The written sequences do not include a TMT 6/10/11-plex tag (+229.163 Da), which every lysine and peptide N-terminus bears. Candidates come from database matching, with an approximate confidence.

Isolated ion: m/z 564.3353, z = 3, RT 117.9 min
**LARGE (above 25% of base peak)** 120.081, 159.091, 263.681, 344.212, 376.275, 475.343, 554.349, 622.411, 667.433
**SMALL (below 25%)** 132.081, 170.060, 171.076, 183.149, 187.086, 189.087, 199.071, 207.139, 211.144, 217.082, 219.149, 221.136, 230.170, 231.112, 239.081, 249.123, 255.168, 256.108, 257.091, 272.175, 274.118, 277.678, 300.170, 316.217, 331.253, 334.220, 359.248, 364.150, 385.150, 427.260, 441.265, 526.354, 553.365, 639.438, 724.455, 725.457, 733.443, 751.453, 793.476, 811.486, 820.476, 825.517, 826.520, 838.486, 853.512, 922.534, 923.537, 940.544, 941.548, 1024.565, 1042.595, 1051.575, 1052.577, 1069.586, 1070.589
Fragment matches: 120.081 imm(F), 159.091 imm(W), 183.149 internal PI-28, 189.087 internal SE-28, 199.071 internal SE-18, 211.144 internal PI, 217.082 internal SE, 230.170 intact tag, 256.108 internal WS-18, 272.175 internal IW-28, 274.118 internal WS, 300.170 internal IW, 316.217 a1, 344.212 b1, 359.248 y1-17, 364.150 internal SEF, 376.275 y1, 441.265 b2, 475.343 y2, 526.354 a3, 554.349 b3, 622.411 y3, 639.438 a4, 667.433 b4, 733.443 y4-18, 751.453 y4, 820.476 y5-18, 825.517 a5, 838.486 y5, 853.512 b5, 922.534 b6-18, 923.537 b6-18+i, 940.544 b6, 941.548 b6+i, 1024.565 y6, 1051.575 b7-18, 1052.577 b7-18+i, 1069.586 b7, 1070.589 b7+i
First choice: NPIIWSEFVK
Confidence: 99%
Mods: only the fixed ones
Molecular formula: C76[13C]8H129N15[15N]2O19
Calculated mass: 1689.9860 Da
Bonds covered: 9 of 9
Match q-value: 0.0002
Protein match: Putative fatty acyl-CoA reductase CG5065 (CG5065, A1ZAI5)
Taxon: Drosophila melanogaster
Residues whose order the peaks leave open: none

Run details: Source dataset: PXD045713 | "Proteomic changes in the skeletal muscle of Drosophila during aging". Species sampled: Drosophila melanogaster. Sample conditions: run type: fraction series; strain: w1118; material: thorax (skeletal muscle), male; mixed conditions: age 1 week and 8 weeks; fraction: 9. Digested with trypsin. Setup: Orbitrap Fusion, HCD.